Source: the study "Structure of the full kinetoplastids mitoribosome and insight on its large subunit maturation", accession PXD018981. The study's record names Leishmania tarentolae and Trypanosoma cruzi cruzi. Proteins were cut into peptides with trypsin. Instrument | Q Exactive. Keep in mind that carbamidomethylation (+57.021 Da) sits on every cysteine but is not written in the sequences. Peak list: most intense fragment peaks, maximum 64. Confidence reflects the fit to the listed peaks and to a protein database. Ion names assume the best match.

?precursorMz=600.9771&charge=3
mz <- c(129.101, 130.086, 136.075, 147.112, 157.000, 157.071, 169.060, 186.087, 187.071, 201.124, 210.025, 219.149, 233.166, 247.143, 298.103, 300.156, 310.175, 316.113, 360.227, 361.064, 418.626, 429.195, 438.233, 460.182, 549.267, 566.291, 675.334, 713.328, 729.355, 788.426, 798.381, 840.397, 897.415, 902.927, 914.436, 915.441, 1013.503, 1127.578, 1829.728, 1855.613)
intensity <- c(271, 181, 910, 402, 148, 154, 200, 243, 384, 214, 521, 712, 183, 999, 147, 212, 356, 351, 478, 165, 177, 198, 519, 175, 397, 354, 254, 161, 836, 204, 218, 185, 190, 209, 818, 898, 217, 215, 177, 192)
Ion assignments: 147.112 (y1); 310.175 (y2); 438.233 (y4); 566.291 (y5); 729.355 (y6); 914.436 (y8); 1013.503 (y9); 247.143 (b2); 360.227 (b3); 129.101 (y1-H2O); 130.086 (y1-NH3); 549.267 (y5-NH3); 897.415 (y8-NH3); 219.149 (a2); 169.060 (GE-H2O internal); 186.087 (GQ internal); 187.071 (GE internal); 298.103 (GEE-H2O internal); 300.156 (LGE internal); 316.113 (GEE internal); 429.195 (LGEE internal); 136.075 (imm Y); 915.441 (y8 isotope)
Suggested sequence: VFILGEEVGQYQGAYK - 99%
Calculated mass: 1799.9094 Da
Error: +0.0 ppm
Bond coverage: 9 of 15
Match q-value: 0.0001
Residues whose order the peaks leave open: V1-F2, L4-E7, G9-Q10, G13-A14